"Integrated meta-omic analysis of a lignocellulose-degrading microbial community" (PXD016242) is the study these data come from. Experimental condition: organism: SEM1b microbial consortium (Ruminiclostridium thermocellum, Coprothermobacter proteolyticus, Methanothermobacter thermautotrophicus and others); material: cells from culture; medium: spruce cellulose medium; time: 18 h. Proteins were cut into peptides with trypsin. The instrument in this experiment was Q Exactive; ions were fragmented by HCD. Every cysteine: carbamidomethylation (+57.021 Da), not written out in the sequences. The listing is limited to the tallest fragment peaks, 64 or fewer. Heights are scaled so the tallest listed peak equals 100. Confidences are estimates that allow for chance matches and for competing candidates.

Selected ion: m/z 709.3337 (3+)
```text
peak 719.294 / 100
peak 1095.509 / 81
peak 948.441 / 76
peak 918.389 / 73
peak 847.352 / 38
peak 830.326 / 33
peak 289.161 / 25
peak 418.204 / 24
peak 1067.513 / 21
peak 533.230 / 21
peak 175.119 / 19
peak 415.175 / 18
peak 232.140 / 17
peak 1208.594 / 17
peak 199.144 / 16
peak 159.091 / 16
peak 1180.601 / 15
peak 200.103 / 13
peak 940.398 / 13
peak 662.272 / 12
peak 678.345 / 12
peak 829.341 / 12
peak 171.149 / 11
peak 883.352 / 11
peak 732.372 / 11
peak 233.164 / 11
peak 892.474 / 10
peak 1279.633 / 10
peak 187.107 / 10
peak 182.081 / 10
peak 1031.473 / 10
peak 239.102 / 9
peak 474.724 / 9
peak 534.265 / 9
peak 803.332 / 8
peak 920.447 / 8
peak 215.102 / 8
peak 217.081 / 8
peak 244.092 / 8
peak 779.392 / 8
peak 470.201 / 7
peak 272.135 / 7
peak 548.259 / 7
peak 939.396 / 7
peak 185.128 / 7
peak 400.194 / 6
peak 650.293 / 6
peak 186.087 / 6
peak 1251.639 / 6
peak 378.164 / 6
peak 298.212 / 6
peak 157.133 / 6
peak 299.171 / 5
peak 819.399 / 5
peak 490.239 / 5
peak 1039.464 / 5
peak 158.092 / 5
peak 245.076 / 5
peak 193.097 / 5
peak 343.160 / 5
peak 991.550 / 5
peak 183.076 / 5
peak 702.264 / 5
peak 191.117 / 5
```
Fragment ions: 175.119 [y1] | 289.161 [y2] | 418.204 [y3] | 533.230 [y4] | 662.272 [y5] | 719.294 [y6] | 847.352 [y7] | 918.389 [y8] | 1031.473 [y9] | 490.239 [b4] | 732.372 [b6] | 819.399 [b7] | 948.441 [b8] | 474.724 [b8++] | 1095.509 [b9] | 548.259 [b9++] | 1208.594 [b10] | 1279.633 [b11] | 158.092 [y1-NH3] | 272.135 [y2-NH3] | 400.194 [y3-H2O] | 702.264 [y6-NH3] | 829.341 [y7-H2O] | 830.326 [y7-NH3] | 415.175 [y7-H2O++] | 191.117 [a2] | 920.447 [a8] | 1067.513 [a9] | 1180.601 [a10] | 1251.639 [a11] | 157.133 [internal IA-CO] | 185.128 [internal IA] | 186.087 [internal QG] | 200.103 [internal AQ] | 217.081 [internal ES] | 244.092 [internal EN] | 245.076 [internal ED]
Candidate sequences: {"FADRLESEFIAQGEDENR": 0.99}
PTMs: none | Elemental formula: C90H136N26O34 | Precursor error: +3.8 ppm | Matched intensity: 76% | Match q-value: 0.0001 | Stretches of unproven order: F1-R4, L5-E6